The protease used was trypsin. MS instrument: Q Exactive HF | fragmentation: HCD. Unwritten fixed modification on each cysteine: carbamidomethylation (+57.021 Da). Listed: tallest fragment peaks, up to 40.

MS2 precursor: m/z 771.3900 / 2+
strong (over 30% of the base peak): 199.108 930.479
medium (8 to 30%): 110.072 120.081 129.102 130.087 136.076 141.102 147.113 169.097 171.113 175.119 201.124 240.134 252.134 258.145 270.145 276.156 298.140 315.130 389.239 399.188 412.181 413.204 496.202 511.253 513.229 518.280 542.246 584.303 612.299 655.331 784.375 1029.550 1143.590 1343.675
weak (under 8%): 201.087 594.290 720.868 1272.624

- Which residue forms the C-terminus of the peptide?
  Lysine, K.

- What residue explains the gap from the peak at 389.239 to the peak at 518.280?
  Gap of 129.041 observed, consistent with residue mass 129.043 for glutamate (E).

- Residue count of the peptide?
  It has 14 residues.

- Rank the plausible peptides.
  TPAENVPSVEELEK
Conf.: 99%

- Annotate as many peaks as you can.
  y1-H2O: 129.102
y1-NH3: 130.087
int(PA-CO): 141.102
y1: 147.113
int(PA): 169.097
a2: 171.113
b2: 199.108
int(AE): 201.087
b3-H2O: 252.134
y2-H2O: 258.145
b3: 270.145
y2: 276.156
int(PAE): 298.140
int(AEN): 315.130
y3: 389.239
b4: 399.188
int(PAEN): 412.181
int(PSVE): 413.204
b5-NH3: 496.202
int(PAENV): 511.253
b5: 513.229
y4: 518.280
int(PSVEE): 542.246
a6: 584.303
b6-H2O: 594.290
b6: 612.299
int(PSVEEL): 655.331
y13²⁺: 720.868
y8: 930.479
y9: 1029.550
y10: 1143.590
y11: 1272.624
y12: 1343.675

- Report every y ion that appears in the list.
  y1, y2, y3, y4, y8, y9, y10, y11, y12 and y13.

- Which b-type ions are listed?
  b2, b3, b4, b5 and b6.

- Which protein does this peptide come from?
  Putative tRNA (cytidine(32)/guanosine(34)-2'-O)-methyltransferase (R74.7, Q22031, Caenorhabditis elegans), residues 317 to 330.

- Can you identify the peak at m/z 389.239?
  At m/z 389.239: y3, corresponding to the last 3 residues (LEK), charge 1+.